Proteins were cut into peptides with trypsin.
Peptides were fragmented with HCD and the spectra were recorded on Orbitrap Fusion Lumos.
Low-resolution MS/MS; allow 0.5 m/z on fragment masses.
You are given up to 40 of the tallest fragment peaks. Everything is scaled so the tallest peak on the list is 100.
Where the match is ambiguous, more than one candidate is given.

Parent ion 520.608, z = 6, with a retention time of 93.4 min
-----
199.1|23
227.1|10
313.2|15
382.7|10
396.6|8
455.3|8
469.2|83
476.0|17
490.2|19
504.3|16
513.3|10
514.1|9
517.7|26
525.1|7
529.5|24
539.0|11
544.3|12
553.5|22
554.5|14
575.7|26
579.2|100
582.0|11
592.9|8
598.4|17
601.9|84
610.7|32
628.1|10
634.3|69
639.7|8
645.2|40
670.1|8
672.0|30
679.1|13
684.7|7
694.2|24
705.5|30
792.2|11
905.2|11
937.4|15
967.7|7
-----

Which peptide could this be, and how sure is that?
LLSHC(+125.05)LLVTLASHHPADFTPAVHASLDK - 99%

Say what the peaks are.
670.1 (y6), 937.4 (y9), 469.2 (y9(2+)), 582.0 (y16(3+)), 610.7 (y17(3+)), 634.3 (y18(3+)), 227.1 (b2), 396.6 (b6(2+)), 553.5 (b9(2+)), 967.7 (b17(2+)), 199.1 (a2), 517.7 (precursor-H2O(6+))

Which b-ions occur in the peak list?
b2, b6, b9 and b17.

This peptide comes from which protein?
Hemoglobin subunit alpha (Hba, P01942), residues 101 to 128; number of other genes with the same peptide: 5.